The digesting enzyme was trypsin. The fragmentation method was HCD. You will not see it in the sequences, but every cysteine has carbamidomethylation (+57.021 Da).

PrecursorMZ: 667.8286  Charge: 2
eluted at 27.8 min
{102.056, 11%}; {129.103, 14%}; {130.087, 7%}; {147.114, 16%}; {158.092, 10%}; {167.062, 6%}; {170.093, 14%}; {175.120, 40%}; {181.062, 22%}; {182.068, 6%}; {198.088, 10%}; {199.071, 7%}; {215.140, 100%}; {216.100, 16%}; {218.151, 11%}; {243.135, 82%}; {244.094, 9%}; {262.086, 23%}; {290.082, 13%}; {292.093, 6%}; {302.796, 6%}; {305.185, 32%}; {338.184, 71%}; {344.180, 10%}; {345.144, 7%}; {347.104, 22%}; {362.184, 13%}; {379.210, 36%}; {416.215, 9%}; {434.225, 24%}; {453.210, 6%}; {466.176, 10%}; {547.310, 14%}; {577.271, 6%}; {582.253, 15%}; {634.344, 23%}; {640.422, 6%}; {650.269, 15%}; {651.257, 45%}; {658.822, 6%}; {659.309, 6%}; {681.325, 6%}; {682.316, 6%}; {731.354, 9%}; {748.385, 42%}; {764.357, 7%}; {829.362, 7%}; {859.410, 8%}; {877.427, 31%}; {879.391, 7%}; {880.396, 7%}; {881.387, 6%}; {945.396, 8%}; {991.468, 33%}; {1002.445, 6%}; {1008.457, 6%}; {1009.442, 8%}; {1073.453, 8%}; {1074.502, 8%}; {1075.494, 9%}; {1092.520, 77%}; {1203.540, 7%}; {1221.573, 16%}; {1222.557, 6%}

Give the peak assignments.
147.114  y1
218.151  y2
305.185  y3
434.225  y4
547.310  y5
634.344  y6
748.385  y7
877.427  y8
991.468  y9
1092.520  y10
1221.573  y11
243.135  b2
344.180  b3
129.103  y1-H2O
130.087  y1-NH3
416.215  y4-H2O
731.354  y7-NH3
859.410  y8-H2O
1074.502  y10-H2O
1075.494  y10-NH3
1203.540  y11-H2O
215.140  a2
658.822  p-H2O++
659.309  p-NH3++
198.088  int TN-H2O
216.100  int TN
244.094  int NE
345.144  int ETN
102.056  Imm-E

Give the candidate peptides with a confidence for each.
1) IETNENSLESAK (99%)